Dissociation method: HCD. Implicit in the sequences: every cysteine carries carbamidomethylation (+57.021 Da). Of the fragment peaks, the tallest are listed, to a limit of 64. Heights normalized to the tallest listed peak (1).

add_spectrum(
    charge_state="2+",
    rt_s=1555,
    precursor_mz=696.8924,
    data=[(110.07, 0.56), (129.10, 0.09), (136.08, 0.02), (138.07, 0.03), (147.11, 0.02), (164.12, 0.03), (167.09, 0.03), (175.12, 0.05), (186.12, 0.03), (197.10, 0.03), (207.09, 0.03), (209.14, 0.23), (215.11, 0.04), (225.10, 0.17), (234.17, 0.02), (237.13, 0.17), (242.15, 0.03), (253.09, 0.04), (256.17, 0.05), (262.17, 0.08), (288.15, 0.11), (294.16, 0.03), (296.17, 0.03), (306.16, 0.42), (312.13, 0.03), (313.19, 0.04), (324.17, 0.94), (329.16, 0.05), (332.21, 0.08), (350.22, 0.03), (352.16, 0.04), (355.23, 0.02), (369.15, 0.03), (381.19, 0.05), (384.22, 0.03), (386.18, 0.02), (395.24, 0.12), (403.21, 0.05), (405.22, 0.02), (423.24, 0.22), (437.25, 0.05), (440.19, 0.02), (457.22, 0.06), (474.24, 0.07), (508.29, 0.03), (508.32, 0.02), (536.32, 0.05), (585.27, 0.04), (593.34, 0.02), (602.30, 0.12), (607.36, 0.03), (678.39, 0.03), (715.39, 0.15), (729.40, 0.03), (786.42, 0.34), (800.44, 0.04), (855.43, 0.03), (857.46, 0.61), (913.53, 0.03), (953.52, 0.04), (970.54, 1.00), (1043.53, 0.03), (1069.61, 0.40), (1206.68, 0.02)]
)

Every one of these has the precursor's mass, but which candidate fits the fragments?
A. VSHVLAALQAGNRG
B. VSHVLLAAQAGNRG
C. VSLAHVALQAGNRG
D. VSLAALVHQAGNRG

Option A: VSHVLAALQAGNRG.

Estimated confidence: near certain, 99%
Peak assignments:
  403.21 y4
  474.24 y5
  602.30 y6
  715.39 y7
  786.42 y8
  857.46 y9
  970.54 y10
  1069.61 y11
  1206.68 y12
  324.17 b3
  423.24 b4
  536.32 b5
  607.36 b6
  678.39 b7
  215.11 y2-NH3
  329.16 y3-NH3
  386.18 y4-NH3
  457.22 y5-NH3
  585.27 y6-NH3
  953.52 y10-NH3
  306.16 b3-H2O
  405.22 b4-H2O
  296.17 a3
  395.24 a4
  508.32 a5
  197.10 internal-SH-CO
  207.09 internal-SH-H2O
  209.14 internal-HV-CO
  225.10 internal-SH
  237.13 internal-HV
  242.15 internal-LQ
  256.17 internal-LAA
  313.19 internal-ALQ
  350.22 internal-HVL
  355.23 internal-VLAA
  384.22 internal-AALQ
  437.25 internal-SHVL
  110.07 Imm-H